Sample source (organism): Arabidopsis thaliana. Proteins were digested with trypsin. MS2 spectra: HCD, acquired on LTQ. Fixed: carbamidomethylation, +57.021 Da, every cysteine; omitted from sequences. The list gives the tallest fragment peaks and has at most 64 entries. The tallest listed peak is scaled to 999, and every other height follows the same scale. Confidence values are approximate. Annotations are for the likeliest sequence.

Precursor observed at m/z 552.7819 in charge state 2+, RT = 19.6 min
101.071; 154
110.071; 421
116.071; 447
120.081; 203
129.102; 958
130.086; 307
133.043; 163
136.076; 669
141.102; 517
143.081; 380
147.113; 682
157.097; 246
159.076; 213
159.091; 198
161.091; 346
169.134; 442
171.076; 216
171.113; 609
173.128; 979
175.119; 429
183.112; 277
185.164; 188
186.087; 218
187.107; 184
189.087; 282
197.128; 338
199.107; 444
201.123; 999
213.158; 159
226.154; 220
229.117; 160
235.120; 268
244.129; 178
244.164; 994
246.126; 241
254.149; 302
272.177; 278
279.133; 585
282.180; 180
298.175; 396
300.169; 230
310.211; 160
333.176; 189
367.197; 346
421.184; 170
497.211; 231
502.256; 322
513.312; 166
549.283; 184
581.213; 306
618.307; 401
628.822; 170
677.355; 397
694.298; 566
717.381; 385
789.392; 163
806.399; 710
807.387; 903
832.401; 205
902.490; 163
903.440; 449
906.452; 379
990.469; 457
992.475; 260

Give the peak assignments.
147.113 -> y_1 | 421.184 -> y_3 | 581.213 -> y_4 | 694.298 -> y_5 | 807.387 -> y_6 | 906.452 -> y_7 | 502.256 -> y_8++ | 199.107 -> b_2 | 298.175 -> b_3 | 129.102 -> y_1-H2O | 130.086 -> y_1-NH3 | 244.129 -> y_2-NH3 | 171.113 -> a_2 | 310.211 -> internal PVL | 133.043 -> imm C(cam)

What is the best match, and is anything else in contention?
TPVLLCCNK (almost certain)

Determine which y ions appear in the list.
y1, y3, y4, y5, y6, y7 and y8.

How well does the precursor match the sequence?
Calculated m/z: 552.7806; error: +2.3 ppm.

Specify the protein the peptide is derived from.
Signal recognition particle receptor subunit beta (MSF3.15, A0A1P8AY88), residues 180 to 188 (other genes whose proteins hold it: 2).